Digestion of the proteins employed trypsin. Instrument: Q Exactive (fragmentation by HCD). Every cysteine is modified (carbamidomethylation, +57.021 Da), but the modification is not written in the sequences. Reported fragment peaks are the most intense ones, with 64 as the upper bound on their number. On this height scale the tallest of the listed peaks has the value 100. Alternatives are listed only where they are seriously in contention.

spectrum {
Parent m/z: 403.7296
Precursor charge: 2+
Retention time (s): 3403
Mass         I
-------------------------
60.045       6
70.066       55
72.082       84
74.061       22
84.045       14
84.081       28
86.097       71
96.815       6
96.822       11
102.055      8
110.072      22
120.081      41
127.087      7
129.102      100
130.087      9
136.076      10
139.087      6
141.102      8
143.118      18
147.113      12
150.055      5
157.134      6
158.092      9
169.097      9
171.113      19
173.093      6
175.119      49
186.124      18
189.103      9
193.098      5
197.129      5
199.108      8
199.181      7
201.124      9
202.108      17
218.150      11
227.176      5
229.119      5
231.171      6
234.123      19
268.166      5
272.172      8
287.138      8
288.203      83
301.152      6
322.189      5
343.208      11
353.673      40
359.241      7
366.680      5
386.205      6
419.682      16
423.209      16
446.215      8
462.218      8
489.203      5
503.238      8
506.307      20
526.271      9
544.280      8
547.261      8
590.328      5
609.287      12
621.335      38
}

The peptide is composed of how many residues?
7 amino acid residues.

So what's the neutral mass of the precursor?
Take the m/z, subtract 1.00728, multiply what remains by 2, and you get 805.445 Da.

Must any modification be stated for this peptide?
Nope.

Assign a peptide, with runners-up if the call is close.
GKDFALR (0.98)

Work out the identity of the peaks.
175.119: y1, 288.203: y2, 359.241: y3, 506.307: y4, 621.335: y5, 186.124: b2, 301.152: b3, 158.092: y1-NH3, 169.097: b2-NH3, 84.081: immonium K-NH3, 86.097: immonium L/I, 120.081: immonium F

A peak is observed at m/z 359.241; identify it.
Ion: y3. m/z: 359.241. Corresponds to the last 3 residues (ALR), charge 1+.

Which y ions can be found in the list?
y1, y2, y3, y4 and y5.

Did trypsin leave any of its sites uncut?
The chain stayed uncut after K2, which makes 1.